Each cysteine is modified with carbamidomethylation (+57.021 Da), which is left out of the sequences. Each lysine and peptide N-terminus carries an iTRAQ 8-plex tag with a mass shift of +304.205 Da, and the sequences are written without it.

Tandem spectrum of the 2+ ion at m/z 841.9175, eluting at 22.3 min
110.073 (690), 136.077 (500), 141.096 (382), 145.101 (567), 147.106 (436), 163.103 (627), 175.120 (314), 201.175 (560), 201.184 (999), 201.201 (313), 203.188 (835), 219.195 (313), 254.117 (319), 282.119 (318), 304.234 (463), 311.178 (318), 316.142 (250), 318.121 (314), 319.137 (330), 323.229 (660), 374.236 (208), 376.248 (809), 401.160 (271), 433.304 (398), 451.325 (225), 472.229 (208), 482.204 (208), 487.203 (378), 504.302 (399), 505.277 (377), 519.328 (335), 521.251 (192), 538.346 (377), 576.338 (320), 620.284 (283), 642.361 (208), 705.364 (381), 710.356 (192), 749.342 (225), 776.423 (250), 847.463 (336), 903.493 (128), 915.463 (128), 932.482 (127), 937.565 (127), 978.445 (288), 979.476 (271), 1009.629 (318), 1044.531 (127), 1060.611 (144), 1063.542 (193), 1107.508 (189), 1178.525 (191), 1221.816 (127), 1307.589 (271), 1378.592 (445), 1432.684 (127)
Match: AEAEAASEVWCR (99%)
Formula: C64[13C]7H111N20[15N]O24S
Share of listed intensity explained: 21%
Bonds covered: 9 of 11
Observed mass: 1681.820 Da
Order not fixed by the main ion series: V9-C11
Labelled peaks: 175.120 is y1; 749.342 is y5; 978.445 is y8; 1107.508 is y9; 1178.525 is y10; 1307.589 is y11; 376.248 is b1; 576.338 is b3; 705.364 is b4; 776.423 is b5; 847.463 is b6; 1063.542 is b8; 318.121 is y2-NH3

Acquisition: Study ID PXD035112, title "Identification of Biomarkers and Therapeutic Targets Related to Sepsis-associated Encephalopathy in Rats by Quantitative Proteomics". This one is from Rattus norvegicus. Conditions of this sample: strain: Sprague-Dawley; material: whole brain tissue; time: 24 h after surgery; mixed groups: cecal ligation and puncture sepsis and sham surgery. The digest was prepared with trypsin. Mass spectrometer used: TripleTOF 5600.